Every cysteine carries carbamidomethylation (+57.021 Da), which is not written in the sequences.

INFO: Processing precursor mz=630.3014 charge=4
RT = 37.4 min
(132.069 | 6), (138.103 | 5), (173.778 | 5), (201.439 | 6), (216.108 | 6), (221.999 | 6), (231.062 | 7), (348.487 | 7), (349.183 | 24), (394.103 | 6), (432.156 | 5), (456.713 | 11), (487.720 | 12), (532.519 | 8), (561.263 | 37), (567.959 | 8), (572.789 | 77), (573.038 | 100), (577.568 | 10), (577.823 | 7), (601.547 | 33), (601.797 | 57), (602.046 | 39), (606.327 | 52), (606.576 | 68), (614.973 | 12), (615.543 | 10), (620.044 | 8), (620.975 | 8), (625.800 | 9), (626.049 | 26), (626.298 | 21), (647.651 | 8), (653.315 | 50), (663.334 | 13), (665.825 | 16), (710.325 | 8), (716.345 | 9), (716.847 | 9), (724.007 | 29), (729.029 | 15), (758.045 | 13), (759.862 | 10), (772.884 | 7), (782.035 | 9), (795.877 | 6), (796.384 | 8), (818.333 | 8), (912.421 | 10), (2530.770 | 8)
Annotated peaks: 349.183 (y3), 561.263 (y5), 665.825 (y13++), 716.345 (y14++), 772.884 (y15++), 663.334 (y19+++), 572.789 (y22++++), 601.547 (y23++++), 231.062 (b2), 818.333 (b8), 487.720 (b9++), 710.325 (b14++), 759.862 (b15++), 614.973 (b18+++), 653.315 (b19+++), 724.007 (b21+++), 782.035 (b23+++), 912.421 (y8-NH3), 456.713 (y8-NH3++), 625.800 (parent-H2O++++), 626.049 (parent-NH3++++), 573.038 (y22++++ M+1), 601.797 (y23++++ M+1), 602.046 (y23++++ M+2), 626.298 (parent-NH3++++ M+1), 716.847 (y14++ M+1)
Sequence: DDSGRASERLTGSSVAPRDPDSSR 99%
Elemental formula: C98H164N36O42; Intensity explained: 69%; Cleavages seen: 13 of 23; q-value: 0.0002; Protein's organism: Trichoplusia ni; Order taken from the database: S3-R5, A6-E8, G12-S14, A16-R18, P20-D21

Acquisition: Organism of origin: Trichoplusia ni. The sample: strain: High Five cells; material: purified recombinant human UBR4/KCMF1/CALM1 complex with copurified insect proteins; extract: HisTrap affinity and size-exclusion purification. The sample was digested using Asp-N. Spectra from Orbitrap Exploris 480, fragmentation method HCD.